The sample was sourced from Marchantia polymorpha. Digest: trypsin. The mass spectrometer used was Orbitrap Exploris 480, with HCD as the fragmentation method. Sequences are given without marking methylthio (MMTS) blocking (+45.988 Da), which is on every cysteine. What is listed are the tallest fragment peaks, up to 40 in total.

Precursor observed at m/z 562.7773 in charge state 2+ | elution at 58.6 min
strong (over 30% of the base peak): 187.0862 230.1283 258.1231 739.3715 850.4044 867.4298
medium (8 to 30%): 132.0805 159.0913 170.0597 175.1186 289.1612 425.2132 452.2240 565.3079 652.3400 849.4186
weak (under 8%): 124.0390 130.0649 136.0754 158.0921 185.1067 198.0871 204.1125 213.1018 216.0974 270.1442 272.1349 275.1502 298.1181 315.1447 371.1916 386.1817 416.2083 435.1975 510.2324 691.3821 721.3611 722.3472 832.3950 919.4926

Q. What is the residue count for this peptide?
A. Residues: 9.

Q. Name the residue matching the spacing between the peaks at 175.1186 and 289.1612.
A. Gap: 114.0426 | Match: asparagine (N) | Residue mass: 114.0429

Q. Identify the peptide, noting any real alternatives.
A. AWQSSLYNR
Posterior probability: 0.99

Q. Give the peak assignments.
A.
mz,ion
136.0754,immonium Y
158.0921,y1-NH3
159.0913,immonium W
175.1186,y1
198.0871,QS-H2O internal
216.0974,QS internal
230.1283,a2
258.1231,b2
272.1349,y2-NH3
289.1612,y2
315.1447,WQ internal
386.1817,b3
425.2132,y7-H2O++
435.1975,y3-NH3
452.2240,y3
565.3079,y4
652.3400,y5
721.3611,y6-H2O
722.3472,y6-NH3
739.3715,y6
849.4186,y7-H2O
850.4044,y7-NH3
867.4298,y7

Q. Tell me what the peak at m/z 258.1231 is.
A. What appears at m/z 258.1231 is b2, namely the first 2 residues (AW), charge 1+.

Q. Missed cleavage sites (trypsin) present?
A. None.

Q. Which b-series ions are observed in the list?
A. b2 and b3.